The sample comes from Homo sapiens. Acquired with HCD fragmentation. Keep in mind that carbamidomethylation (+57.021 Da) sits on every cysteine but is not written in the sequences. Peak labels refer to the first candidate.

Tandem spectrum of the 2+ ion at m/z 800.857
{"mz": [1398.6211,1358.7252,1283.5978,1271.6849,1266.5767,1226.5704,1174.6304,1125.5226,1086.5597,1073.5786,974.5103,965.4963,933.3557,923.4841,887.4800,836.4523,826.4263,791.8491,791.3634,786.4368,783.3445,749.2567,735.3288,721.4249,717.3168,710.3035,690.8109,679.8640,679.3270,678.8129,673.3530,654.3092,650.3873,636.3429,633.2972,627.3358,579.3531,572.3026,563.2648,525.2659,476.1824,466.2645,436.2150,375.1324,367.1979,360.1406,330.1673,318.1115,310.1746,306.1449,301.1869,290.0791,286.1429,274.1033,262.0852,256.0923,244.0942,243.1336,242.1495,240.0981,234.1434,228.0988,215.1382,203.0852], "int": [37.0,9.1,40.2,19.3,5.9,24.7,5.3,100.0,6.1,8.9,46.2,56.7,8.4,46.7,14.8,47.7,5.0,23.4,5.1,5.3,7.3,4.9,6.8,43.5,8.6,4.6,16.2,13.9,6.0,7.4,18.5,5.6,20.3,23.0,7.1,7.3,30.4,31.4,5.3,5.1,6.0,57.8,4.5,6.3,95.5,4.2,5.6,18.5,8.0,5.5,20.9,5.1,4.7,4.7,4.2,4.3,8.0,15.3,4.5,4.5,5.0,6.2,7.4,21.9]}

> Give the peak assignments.
1125.5226: y10+
367.1979: y3+
466.2645: y4+
965.4963: y9+
836.4523: y8+
721.4249: y7+
1283.5978: y12+
1398.6211: y13+
579.3531: y5+
1226.5704: y11+
791.8491: prec-H2O++
203.0852: b2+
650.3873: y6+
318.1115: b3+
690.8109: y13-H2O++
310.1746: y2+
244.0942: internal-ADG
633.2972: y12-H2O++
735.3288: y14++
375.1324: b4+
476.1824: b5+
1266.5767: y12-NH3+
563.2648: y10++
290.0791: internal-CQ(+0.98)
274.1033: internal-DGT
256.0923: internal-DGT-H2O
262.0852: internal-TC

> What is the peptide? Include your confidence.
  MADGTCQ(+0.98)DAAIVGYK (prob. 0.99)